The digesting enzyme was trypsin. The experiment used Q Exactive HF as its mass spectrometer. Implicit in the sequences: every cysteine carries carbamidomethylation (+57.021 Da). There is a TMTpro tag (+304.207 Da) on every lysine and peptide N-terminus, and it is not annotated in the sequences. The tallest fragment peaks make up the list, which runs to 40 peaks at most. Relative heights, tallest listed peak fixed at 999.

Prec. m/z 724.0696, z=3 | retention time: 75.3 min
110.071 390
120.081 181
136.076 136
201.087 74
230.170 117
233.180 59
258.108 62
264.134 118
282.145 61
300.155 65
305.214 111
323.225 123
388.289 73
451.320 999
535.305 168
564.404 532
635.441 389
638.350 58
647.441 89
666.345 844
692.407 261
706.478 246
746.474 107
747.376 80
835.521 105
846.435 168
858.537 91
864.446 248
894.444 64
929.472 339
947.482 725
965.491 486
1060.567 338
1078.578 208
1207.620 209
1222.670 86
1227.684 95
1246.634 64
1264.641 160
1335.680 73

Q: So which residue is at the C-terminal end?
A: Residue: lysine (K).

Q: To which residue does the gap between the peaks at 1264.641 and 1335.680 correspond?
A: The gap comes to 71.039. The residue that fits is alanine (A), residue mass 71.037.

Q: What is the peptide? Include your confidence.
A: TEMPTTLEGAEAAIK - 99%

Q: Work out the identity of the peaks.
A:
201.087,internal AE
258.108,internal EGA
282.145,internal PTT-H2O
300.155,internal PTT
305.214,intact tag
451.320,y1
535.305,b2
564.404,y2
635.441,y3
638.350,a3
666.345,b3
706.478,y4
835.521,y5
846.435,b5-H2O
864.446,b5
947.482,b6-H2O
965.491,b6
1060.567,b7-H2O
1078.578,b7
1207.620,b8
1246.634,b9-H2O
1264.641,b9
1335.680,b10

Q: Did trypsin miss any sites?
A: Count: 0.

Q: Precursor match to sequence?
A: m/z (calc) = 724.0689; error = +1.0 ppm.